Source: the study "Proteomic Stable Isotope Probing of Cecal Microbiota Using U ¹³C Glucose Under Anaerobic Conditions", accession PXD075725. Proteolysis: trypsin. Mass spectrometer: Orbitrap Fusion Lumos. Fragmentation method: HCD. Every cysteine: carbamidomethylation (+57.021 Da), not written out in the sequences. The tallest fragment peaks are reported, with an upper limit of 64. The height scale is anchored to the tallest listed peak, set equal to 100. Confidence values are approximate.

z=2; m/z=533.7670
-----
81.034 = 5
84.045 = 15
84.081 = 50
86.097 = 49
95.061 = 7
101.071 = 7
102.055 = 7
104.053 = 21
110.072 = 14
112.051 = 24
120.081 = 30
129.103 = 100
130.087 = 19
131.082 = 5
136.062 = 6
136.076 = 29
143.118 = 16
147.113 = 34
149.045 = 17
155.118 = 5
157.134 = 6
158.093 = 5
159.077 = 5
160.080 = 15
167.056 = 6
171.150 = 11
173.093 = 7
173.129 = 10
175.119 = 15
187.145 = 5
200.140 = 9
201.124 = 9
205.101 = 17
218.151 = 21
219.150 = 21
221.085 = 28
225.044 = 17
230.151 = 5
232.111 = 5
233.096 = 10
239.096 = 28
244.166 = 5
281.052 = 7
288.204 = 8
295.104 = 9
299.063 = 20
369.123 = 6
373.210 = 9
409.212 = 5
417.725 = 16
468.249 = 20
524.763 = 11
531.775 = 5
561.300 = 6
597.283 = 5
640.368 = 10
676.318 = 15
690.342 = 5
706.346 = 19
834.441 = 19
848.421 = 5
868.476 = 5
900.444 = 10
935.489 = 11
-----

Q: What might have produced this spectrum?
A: {"MTKDEMIAK": "high, 99%"}

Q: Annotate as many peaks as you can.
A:
imm. E-18: 84.045
imm. K-17: 84.081
imm. L/I: 86.097
imm. E: 102.055
imm. M: 104.053
y1-18: 129.103
y1-17: 130.087
y1: 147.113
y2-18: 200.140
y2-17: 201.124
a2: 205.101
y2: 218.151
b2: 233.096
y7-17^2+: 409.212
y7^2+: 417.725
y8^2+: 468.249
p-18^2+: 524.763
y6: 706.346
y7: 834.441
y8: 935.489

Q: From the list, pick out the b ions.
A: b2.

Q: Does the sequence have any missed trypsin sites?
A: The number of missed sites is 1: after K3.

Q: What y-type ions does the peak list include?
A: y1, y2, y6, y7 and y8.